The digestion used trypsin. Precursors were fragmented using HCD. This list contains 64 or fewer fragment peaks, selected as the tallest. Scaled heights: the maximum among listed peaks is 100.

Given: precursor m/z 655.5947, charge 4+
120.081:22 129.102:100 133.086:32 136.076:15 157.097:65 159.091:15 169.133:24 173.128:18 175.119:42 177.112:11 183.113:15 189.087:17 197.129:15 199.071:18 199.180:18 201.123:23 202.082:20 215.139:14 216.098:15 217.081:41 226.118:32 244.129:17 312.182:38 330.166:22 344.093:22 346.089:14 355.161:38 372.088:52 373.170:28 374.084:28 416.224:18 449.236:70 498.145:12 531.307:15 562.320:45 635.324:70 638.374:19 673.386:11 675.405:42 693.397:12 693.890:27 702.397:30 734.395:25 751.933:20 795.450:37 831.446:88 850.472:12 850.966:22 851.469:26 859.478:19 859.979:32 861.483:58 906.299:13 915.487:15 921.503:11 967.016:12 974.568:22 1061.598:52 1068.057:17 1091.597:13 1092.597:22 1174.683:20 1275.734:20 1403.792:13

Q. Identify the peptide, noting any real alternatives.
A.
- [+43.0058]-LSELSNSQQSVQTLSLWLIHHR (0.99)

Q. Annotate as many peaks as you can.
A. 175.119: y(1), 449.236: y(3), 562.320: y(4), 675.405: y(5), 861.483: y(6), 974.568: y(7), 1061.598: y(8), 531.307: y(8)(2+), 1174.683: y(9), 1275.734: y(10), 638.374: y(10)(2+), 1403.792: y(11), 702.397: y(11)(2+), 751.933: y(12)(2+), 795.450: y(13)(2+), 859.478: y(14)(2+), 967.016: y(16)(2+), 157.097: b(1), 244.129: b(2), 373.170: b(3), 693.397: y(11)-18(2+), 693.890: y(11)-17(2+), 850.472: y(14)-18(2+), 850.966: y(14)-17(2+), 226.118: b(2)-18, 355.161: b(3)-18, 129.102: a(1), 173.128: LS-28 internal, 183.113: LS-18 internal, 189.087: SE-28 internal, 197.129: TL-18 internal, 199.071: SE-18 internal, 201.123: LS internal, 202.082: SN internal, 215.139: TL internal, 216.098: SQ internal, 217.081: SE internal, 330.166: SEL internal, 159.091: imm(W), 851.469: y(14)-17(2+) iso1, 859.979: y(14)(2+) iso1